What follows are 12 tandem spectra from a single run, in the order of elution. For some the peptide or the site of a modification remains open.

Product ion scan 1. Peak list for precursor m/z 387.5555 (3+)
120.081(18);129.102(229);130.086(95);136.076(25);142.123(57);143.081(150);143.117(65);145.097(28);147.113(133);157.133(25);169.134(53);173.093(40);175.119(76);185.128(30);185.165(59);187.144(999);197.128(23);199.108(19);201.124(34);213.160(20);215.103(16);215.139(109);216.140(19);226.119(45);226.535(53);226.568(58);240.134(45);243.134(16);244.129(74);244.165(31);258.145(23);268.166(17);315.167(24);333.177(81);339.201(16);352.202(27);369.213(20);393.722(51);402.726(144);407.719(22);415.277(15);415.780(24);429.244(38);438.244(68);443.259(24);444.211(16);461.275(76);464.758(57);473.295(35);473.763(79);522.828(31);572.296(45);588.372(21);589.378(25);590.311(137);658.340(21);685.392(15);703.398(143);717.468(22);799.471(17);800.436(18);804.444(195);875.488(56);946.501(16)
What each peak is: y(1)+ at 147.113 | y(3)+ at 333.177 | y(4)+ at 461.275 | y(5)+ at 590.311 | y(6)+ at 703.398 | y(6)++ at 352.202 | y(7)+ at 804.444 | y(7)++ at 402.726 | y(8)+ at 875.488 | y(8)++ at 438.244 | y(9)++ at 473.763 | b(2)+ at 215.139 | b(9)++ at 443.259 | y(1)-H2O+ at 129.102 | y(1)-NH3+ at 130.086 | y(2)-H2O+ at 258.145 | y(3)-H2O+ at 315.167 | y(5)-H2O+ at 572.296 | y(6)-H2O+ at 685.392 | y(7)-H2O++ at 393.722 | y(8)-H2O++ at 429.244 | y(9)-H2O++ at 464.758 | b(2)-H2O+ at 197.128 | b(3)-H2O+ at 268.166 | b(4)-H2O+ at 339.201 | a(2)+ at 187.144 | int. AA at 143.081 | int. AT-CO at 145.097 | int. IA-CO at 157.133 | int. AT at 173.093 | int. IA at 185.128 | int. AAT-H2O at 226.119 | int. LE at 243.134 | int. AAT at 244.129 | int. EKGE at 444.211
Peptide: TIAATLEKGEK
Confidence: very high, 99%
Competing matches: n/a
Monoisotopic mass: 1159.6449 Da
From protein: HU family DNA-binding protein (CBS1_08035, A0ABX5QTF4)
Protein positions: 31-41
Organism: Fervidobacterium changbaicum
Order taken from the database: T1-I2

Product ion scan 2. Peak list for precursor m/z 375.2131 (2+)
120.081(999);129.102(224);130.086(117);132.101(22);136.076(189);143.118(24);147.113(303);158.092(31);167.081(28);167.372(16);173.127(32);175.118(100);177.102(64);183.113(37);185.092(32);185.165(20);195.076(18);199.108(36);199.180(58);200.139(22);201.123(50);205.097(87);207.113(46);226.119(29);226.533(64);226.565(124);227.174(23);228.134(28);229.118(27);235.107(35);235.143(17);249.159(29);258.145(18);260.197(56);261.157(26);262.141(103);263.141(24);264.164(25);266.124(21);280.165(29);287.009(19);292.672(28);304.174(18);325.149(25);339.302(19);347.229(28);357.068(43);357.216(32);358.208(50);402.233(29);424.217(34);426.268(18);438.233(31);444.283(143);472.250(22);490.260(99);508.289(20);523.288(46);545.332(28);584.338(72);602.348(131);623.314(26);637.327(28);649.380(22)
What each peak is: y(1)+ at 147.113 | y(2)+ at 260.197 | y(3)+ at 347.229 | y(4)+ at 444.283 | y(5)+ at 545.332 | y(6)+ at 602.348 | b(2)+ at 205.097 | y(1)-H2O+ at 129.102 | y(1)-NH3+ at 130.086 | y(4)-H2O+ at 426.268 | y(5)-H2O++ at 264.164 | y(6)-H2O+ at 584.338 | y(6)-H2O++ at 292.672 | a(2)+ at 177.102 | int. PS-H2O at 167.081 | int. SI-CO at 173.127 | int. SI-H2O at 183.113 | int. PS at 185.092 | int. TP at 199.108 | int. SI at 201.123 | Imm-F at 120.081
Peptide: FGTPSIK
Confidence: very high, 99%
Competing matches: n/a
Monoisotopic mass: 748.4119 Da
From protein: Dipeptide epimerase (CBS1_07575, A0ABX5QT33)
Protein positions: 93-99
Organism: Fervidobacterium changbaicum
Order taken from the database: none

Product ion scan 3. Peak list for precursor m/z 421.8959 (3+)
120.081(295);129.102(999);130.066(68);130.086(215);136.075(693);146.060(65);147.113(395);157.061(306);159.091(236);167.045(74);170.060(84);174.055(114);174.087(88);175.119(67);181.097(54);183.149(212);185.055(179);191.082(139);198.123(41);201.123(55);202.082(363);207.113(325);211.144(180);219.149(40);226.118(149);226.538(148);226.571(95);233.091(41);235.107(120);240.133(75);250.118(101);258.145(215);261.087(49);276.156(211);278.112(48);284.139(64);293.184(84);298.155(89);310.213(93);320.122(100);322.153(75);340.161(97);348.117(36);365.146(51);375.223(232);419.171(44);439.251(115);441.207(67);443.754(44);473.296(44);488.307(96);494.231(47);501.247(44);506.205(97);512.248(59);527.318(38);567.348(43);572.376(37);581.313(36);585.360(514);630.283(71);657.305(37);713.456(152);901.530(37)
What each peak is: y(1)+ at 147.113 | y(2)+ at 276.156 | y(3)+ at 375.223 | y(4)+ at 488.307 | y(5)+ at 585.360 | y(5)++ at 293.184 | y(6)+ at 713.456 | b(2)+ at 202.082 | b(3)+ at 365.146 | b(5)++ at 340.161 | y(1)-H2O+ at 129.102 | y(1)-NH3+ at 130.086 | y(2)-H2O+ at 258.145 | y(2)-NH3++ at 130.066 | y(5)-H2O+ at 567.348 | b(2)-NH3+ at 185.055 | b(3)-NH3+ at 348.117 | a(2)+ at 174.087 | int. PI-CO at 183.149 | int. PI at 211.144 | int. NY-CO at 250.118 | int. NY at 278.112 | int. PIV at 310.213 | Imm-Y at 136.075 | Imm-W at 159.091
Peptide: SNYWKPIVEK
Confidence: very high, 99%
Competing matches: n/a
Monoisotopic mass: 1262.6659 Da
From protein: ABC transporter substrate-binding protein (CBS1_04840, A0ABX5QRL8)
Protein positions: 165-174
Organism: Fervidobacterium changbaicum
Order taken from the database: S1-N2

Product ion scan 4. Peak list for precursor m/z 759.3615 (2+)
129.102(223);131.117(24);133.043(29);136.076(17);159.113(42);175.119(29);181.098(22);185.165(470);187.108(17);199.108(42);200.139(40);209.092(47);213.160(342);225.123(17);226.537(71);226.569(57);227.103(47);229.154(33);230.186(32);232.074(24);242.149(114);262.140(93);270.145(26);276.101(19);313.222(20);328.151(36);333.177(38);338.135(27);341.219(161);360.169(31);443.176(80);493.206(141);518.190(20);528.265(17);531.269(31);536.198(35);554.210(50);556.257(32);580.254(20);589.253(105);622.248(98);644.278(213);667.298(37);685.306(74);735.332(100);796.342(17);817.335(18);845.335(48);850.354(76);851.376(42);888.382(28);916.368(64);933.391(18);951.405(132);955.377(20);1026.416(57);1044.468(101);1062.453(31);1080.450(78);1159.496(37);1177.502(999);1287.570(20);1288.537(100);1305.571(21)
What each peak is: y(2)+ at 262.140 | y(3)+ at 333.177 | y(4)+ at 493.206 | y(5)+ at 622.248 | y(6)+ at 735.332 | y(7)+ at 850.354 | y(8)+ at 951.405 | y(9)+ at 1080.450 | y(10)+ at 1177.502 | y(10)++ at 589.253 | y(11)+ at 1305.571 | b(2)+ at 213.160 | b(3)+ at 341.219 | y(8)-H2O+ at 933.391 | y(10)-H2O+ at 1159.496 | y(10)-H2O++ at 580.254 | y(11)-NH3+ at 1288.537 | y(11)-H2O++ at 644.278 | a(2)+ at 185.165 | a(3)+ at 313.222 | int. PE-CO at 199.108 | int. AK at 200.139 | int. PE-H2O at 209.092 | int. PE at 227.103 | int. C[Carbamidomethyl]A at 232.074 | int. LQ at 242.149 | int. PET at 328.151 | int. C[Carbamidomethyl]AK at 360.169 | int. PETD at 443.176 | int. DLEC[Carbamidomethyl] at 518.190 | int. PETDL at 556.257 | int. PETDLE at 685.306 | Imm-C(cam) at 133.043
Peptide: VLQPETDLEC[Carbamidomethyl]AKD
Confidence: very high, 99%
Competing matches: n/a
Monoisotopic mass: 1516.7079 Da
From protein: Ferredoxin (CBS1_07995, A0ABX5QT23)
Protein positions: 34-46
Organism: Fervidobacterium changbaicum
Order taken from the database: V1-L2, K12-D13

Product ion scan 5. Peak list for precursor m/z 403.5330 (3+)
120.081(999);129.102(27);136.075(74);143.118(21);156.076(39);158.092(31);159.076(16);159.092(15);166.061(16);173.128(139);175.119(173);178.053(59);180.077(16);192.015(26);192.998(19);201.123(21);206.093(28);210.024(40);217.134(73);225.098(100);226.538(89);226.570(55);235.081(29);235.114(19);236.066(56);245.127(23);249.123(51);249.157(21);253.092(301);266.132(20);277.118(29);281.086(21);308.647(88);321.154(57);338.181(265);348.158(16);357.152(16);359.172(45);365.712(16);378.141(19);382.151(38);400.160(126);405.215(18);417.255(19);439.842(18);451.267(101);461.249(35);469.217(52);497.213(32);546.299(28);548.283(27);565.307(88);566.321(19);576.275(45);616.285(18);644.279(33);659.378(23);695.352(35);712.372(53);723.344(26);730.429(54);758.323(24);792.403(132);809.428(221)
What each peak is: y(1)+ at 175.119 | y(2)+ at 338.181 | y(3)+ at 451.267 | y(4)+ at 565.307 | y(5)+ at 712.372 | y(6)+ at 809.428 | y(6)++ at 405.215 | b(3)+ at 400.160 | b(4)+ at 497.213 | b(5)+ at 644.279 | b(6)+ at 758.323 | y(1)-NH3+ at 158.092 | y(2)-NH3+ at 321.154 | y(4)-NH3+ at 548.283 | y(5)-NH3+ at 695.352 | y(6)-NH3+ at 792.403 | b(3)-H2O+ at 382.151 | a(4)+ at 469.217 | a(5)+ at 616.285 | int. PF-CO at 217.134 | int. DH-CO at 225.098 | int. PF at 245.127 | int. DH at 253.092 | int. PFN at 359.172 | Imm-F at 120.081 | Imm-Y at 136.075
Peptide: FDHPFNIYR
Confidence: very high, 99%
Competing matches: n/a
Monoisotopic mass: 1207.5774 Da
From protein: Peptide ABC transporter substrate-binding protein (CBS1_00730, A0ABX5QPV6)
Protein positions: 453-461
Organism: Fervidobacterium changbaicum
Order taken from the database: F1-H3

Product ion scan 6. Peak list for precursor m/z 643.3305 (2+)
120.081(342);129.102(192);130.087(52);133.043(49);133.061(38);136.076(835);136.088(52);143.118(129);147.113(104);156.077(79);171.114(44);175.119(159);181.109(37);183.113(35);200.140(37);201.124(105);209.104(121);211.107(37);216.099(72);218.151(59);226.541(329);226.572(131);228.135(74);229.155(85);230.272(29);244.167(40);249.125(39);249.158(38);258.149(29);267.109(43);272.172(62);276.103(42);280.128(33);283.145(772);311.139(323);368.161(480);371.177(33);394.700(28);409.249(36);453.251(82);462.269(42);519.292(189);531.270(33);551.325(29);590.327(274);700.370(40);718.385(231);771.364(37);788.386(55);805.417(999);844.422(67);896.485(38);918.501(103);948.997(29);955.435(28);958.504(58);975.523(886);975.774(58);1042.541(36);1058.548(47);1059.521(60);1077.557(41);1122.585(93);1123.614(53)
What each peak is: y(1)+ at 175.119 | y(4)+ at 462.269 | y(5)+ at 519.292 | y(6)+ at 590.327 | y(7)+ at 718.385 | y(8)+ at 805.417 | y(9)+ at 918.501 | y(10)+ at 975.523 | y(11)+ at 1122.585 | b(2)+ at 311.139 | b(3)+ at 368.161 | y(7)-H2O+ at 700.370 | y(8)-NH3+ at 788.386 | y(8)-NH3++ at 394.700 | y(10)-NH3+ at 958.504 | a(2)+ at 283.145 | int. GI-CO at 143.118 | int. GI at 171.114 | int. IS-H2O at 183.113 | int. IS at 201.124 | int. SQ at 216.099 | Imm-F at 120.081 | Imm-Y at 136.076
Peptide: YFGISQAGSTVR
Confidence: moderate, 75%
Competing matches: something else - very low, 25%

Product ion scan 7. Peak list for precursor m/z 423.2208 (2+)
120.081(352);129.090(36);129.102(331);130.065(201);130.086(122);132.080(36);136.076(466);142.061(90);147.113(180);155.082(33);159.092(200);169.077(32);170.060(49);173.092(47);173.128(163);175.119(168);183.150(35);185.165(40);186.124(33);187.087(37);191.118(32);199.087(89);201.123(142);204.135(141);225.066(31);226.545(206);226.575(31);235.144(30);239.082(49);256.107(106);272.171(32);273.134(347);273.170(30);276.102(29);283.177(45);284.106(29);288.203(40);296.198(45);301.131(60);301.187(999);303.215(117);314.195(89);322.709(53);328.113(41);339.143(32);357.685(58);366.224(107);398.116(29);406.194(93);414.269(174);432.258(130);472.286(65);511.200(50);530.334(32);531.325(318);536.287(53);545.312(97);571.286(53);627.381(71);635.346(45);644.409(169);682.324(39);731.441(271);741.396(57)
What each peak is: y(1)+ at 147.113 | y(2)+ at 204.135 | y(3)+ at 301.187 | y(4)+ at 414.269 | y(5)+ at 545.312 | b(2)+ at 301.131 | y(1)-H2O+ at 129.102 | y(1)-NH3+ at 130.086 | y(2)-H2O+ at 186.124 | y(3)-H2O+ at 283.177 | y(6)-NH3++ at 357.685 | b(2)-NH3+ at 284.106 | a(2)+ at 273.134 | Imm-W at 159.092
Peptide: NWMIPGK
Confidence: very high, 98%
Competing matches: n/a
Monoisotopic mass: 844.4265 Da
From protein: CoA transferase subunit B (CBS1_00050, A0AAE5XDL9)
Protein positions: 114-120
Organism: Fervidobacterium changbaicum
Order taken from the database: N1-W2

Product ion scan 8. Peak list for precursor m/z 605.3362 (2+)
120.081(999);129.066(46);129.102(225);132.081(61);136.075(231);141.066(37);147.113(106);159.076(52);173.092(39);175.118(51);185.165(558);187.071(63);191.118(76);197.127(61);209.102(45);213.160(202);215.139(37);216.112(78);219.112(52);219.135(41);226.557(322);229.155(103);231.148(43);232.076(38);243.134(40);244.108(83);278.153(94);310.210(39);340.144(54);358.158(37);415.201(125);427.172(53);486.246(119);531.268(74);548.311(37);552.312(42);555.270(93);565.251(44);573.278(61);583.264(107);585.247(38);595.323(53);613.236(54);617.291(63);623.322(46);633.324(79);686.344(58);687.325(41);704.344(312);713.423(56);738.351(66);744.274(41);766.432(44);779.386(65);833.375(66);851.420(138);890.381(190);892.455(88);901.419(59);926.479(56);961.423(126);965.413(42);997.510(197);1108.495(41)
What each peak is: y(2)+ at 219.135 | y(5)+ at 552.312 | y(7)+ at 766.432 | y(8)+ at 926.479 | y(9)+ at 997.510 | b(2)+ at 213.160 | b(8)+ at 892.455 | a(2)+ at 185.165
Peptide: VIAC[Carbamidomethyl]ITHPVLS
Confidence: moderate, 75%
Competing matches: something else - very low, 25%

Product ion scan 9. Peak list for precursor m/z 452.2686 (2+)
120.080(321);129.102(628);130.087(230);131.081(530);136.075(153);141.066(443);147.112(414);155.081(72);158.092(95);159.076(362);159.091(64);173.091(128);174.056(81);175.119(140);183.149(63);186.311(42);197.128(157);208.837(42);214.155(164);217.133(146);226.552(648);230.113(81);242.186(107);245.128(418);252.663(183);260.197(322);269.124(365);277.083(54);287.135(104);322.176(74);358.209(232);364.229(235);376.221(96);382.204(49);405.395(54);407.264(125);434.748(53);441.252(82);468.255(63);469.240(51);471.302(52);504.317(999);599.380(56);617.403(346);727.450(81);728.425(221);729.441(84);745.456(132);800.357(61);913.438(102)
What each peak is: y(1)+ at 147.112 | y(2)+ at 260.197 | y(3)+ at 407.264 | y(4)+ at 504.317 | y(4)++ at 252.663 | y(5)+ at 617.403 | y(6)+ at 745.456 | b(2)+ at 159.076 | b(3)+ at 287.135 | y(1)-H2O+ at 129.102 | y(1)-NH3+ at 130.087 | y(2)-H2O+ at 242.186 | b(2)-H2O+ at 141.066 | b(3)-H2O+ at 269.124 | b(4)-H2O+ at 382.204 | a(2)+ at 131.081 | int. PF-CO at 217.133 | int. TQ at 230.113 | int. PF at 245.128 | int. LPF at 358.209 | Imm-F at 120.080
Peptide: GTQLPFLK
Confidence: very high, 99%
Competing matches: n/a
Monoisotopic mass: 902.5226 Da
From protein: Peptide ABC transporter substrate-binding protein (CBS1_06675, A0ABX5QSF3)
Protein positions: 241-248
Organism: Fervidobacterium changbaicum
Order taken from the database: G1-T2

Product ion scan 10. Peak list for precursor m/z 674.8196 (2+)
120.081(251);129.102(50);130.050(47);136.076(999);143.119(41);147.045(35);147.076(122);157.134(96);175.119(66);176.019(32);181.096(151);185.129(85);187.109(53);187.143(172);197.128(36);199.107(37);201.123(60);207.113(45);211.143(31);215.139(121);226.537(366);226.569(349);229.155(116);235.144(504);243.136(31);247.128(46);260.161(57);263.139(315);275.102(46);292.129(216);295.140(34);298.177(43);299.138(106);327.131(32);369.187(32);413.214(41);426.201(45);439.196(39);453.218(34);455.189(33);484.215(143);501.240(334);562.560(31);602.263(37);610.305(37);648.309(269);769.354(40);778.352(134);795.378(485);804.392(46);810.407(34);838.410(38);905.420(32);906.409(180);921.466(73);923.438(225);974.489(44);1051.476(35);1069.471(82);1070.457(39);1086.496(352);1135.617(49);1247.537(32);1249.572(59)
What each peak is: y(4)+ at 501.240 | y(5)+ at 648.309 | y(6)+ at 795.378 | y(7)+ at 923.438 | y(8)+ at 1086.496 | y(9)+ at 1249.572 | b(2)+ at 263.139 | b(3)+ at 426.201 | y(4)-NH3+ at 484.215 | y(6)-NH3+ at 778.352 | y(7)-H2O+ at 905.420 | y(7)-NH3+ at 906.409 | y(7)-H2O++ at 453.218 | y(8)-NH3+ at 1069.471 | a(2)+ at 235.144 | int. YQ at 292.129 | int. YY-CO at 299.138 | int. YY at 327.131 | int. PRD at 369.187 | int. YQF at 439.196 | int. YYQ at 455.189 | int. YYQF at 602.263 | Imm-F at 120.081 | Imm-Y at 136.076
Peptide: VYYQFFPRDN
Confidence: very high, 99%
Competing matches: n/a
Monoisotopic mass: 1347.6248 Da
From protein: nicotinate phosphoribosyltransferase (CBS1_02950, A0ABX5QU74)
Protein positions: 42-51
Organism: Fervidobacterium changbaicum
Order taken from the database: P7-N10

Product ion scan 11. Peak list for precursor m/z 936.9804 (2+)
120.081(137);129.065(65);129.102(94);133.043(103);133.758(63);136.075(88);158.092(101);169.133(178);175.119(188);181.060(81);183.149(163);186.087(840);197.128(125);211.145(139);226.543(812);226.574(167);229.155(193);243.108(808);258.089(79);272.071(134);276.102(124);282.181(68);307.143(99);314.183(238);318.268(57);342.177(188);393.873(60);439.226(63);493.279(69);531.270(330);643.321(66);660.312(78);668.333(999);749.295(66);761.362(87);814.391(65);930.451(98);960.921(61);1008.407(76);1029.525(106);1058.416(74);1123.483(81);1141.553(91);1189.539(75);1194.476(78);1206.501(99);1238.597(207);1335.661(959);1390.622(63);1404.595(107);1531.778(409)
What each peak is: y(2)+ at 307.143 | y(10)+ at 1141.553 | y(11)+ at 1238.597 | y(12)+ at 1335.661 | y(12)++ at 668.333 | y(14)+ at 1531.778 | b(2)+ at 186.087 | b(3)+ at 243.108 | b(4)+ at 342.177 | b(5)+ at 439.226 | y(1)-H2O+ at 129.102 | a(2)+ at 158.092 | a(4)+ at 314.183 | int. AG at 129.065 | int. VP-CO at 169.133 | int. VP at 197.128 | Imm-F at 120.081 | Imm-C(cam) at 133.043
Peptide: NAGVPVPPGFTISTEVC[Carbamidomethyl]K
Confidence: high, 90%
Competing matches: n/a
Monoisotopic mass: 1871.9451 Da
From protein: Pyruvate, phosphate dikinase (CBS1_01605, A0ABX5QQD2)
Protein positions: 36-53
Organism: Fervidobacterium changbaicum
Order taken from the database: N1-A2, G9-V16, C17-K18

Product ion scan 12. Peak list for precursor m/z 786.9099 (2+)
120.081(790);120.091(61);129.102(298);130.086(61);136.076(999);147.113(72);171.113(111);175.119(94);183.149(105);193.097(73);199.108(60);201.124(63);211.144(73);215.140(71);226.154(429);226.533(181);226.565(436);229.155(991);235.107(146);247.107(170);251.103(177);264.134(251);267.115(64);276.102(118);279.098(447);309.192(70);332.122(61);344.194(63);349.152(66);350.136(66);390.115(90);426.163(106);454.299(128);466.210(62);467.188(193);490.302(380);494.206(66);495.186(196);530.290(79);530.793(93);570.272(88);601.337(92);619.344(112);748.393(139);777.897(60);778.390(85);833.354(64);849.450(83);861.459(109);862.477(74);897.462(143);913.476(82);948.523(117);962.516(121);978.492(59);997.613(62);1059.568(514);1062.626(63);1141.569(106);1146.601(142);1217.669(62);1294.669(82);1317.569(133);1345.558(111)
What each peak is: y(2)+ at 229.155 | y(4)+ at 454.299 | y(5)+ at 601.337 | y(6)+ at 748.393 | y(7)+ at 849.450 | y(8)+ at 948.523 | b(3)+ at 349.152 | y(2)-H2O+ at 211.144 | y(9)-CH4SO+ at 997.613 | b(3)-NH3+ at 332.122 | b(4)-H2O+ at 494.206 | b(4)-NH3+ at 495.186 | a(2)+ at 264.134 | prec-H2O++ at 777.897 | prec-NH3++ at 778.390 | Imm-F at 120.081 | Imm-Y at 136.076
Peptide: QYGYLVTFM[Oxidation]PKPL
Confidence: very high, 99%
Competing matches: n/a
Monoisotopic mass: 1571.8058 Da
From protein: Type I glutamate--ammonia ligase (glnA, A0ABX5QTI6)
Protein positions: 240-252
Organism: Fervidobacterium changbaicum
Order taken from the database: Q1-G3, Y4-L5, P10-K11, P12-L13

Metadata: This one is from Fervidobacterium changbaicum. enzyme=trypsin. The peptides were measured on Orbitrap Exploris 480.